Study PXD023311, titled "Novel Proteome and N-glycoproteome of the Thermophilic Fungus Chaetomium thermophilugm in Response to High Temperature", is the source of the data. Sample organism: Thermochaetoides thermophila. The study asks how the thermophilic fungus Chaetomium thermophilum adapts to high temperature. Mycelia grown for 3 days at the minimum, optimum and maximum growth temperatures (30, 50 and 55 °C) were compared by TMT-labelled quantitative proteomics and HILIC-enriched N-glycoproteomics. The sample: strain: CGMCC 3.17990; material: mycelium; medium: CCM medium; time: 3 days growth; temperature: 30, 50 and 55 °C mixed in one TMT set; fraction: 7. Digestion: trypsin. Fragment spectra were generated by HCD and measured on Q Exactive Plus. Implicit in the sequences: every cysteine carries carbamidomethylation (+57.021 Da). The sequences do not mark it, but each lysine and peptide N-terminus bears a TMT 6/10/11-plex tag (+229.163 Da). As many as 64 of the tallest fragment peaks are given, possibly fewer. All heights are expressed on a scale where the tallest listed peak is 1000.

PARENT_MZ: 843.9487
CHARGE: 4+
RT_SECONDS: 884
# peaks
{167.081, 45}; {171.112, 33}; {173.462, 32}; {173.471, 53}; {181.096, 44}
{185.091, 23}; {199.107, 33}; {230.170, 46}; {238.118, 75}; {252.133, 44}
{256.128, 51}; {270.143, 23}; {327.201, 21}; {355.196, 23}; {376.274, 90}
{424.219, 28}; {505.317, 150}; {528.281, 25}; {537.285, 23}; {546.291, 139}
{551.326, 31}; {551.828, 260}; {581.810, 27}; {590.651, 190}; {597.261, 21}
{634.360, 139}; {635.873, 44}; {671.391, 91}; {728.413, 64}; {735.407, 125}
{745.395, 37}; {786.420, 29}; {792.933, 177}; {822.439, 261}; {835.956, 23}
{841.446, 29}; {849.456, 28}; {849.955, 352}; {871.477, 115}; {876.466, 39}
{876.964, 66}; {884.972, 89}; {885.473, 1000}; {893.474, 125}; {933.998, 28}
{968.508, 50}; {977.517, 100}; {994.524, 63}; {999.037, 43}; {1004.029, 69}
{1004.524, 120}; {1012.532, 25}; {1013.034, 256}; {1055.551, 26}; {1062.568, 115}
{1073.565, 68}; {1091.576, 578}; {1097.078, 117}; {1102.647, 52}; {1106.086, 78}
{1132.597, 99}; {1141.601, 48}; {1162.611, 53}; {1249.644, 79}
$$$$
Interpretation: DTVAEKPAANENAPSAVSAPTASTEEK, probability 99%
Mods: only the fixed ones | Formula: C135[13C]12H241N34[15N]3O52 | Calculated monoisotopic mass: 3371.7665 Da | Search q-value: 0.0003 | Order not shown by the fragments: D1-E5, P7-A8
Peak assignments: internal PS-H2O = 167.081; internal VA = 171.112; internal PT-H2O = 181.096; internal PS = 185.091; internal PT = 199.107; intact tag = 230.170; internal APS-H2O = 238.118; internal APT-H2O = 252.133; internal APS = 256.128; internal APT = 270.143; internal PSAV = 355.196; y1 = 376.274; y2 = 505.317; y8-H2O++ = 537.285; y8++ = 546.291; b6++ = 551.828; y9++ = 581.810; internal PAANEN = 597.261; y3 = 634.360; b8++ = 635.873; b9++ = 671.391; b10++ = 728.413; y4 = 735.407; b5 = 745.395; b11++ = 792.933; y5 = 822.439; b12-NH3++ = 841.446; b12++ = 849.955; b13-NH3++ = 876.964; b13++ = 885.473; y6 = 893.474; b14++ = 933.998; b15-H2O++ = 968.508; b15++ = 977.517; y7 = 994.524; b16-H2O++ = 1004.029; b16-NH3++ = 1004.524; b16++ = 1013.034; b17++ = 1062.568; y8-H2O = 1073.565; y8 = 1091.576; b18-H2O++ = 1097.078; b6 = 1102.647; b18++ = 1106.086; b19-H2O++ = 1132.597; b19++ = 1141.601; y9 = 1162.611; y10 = 1249.644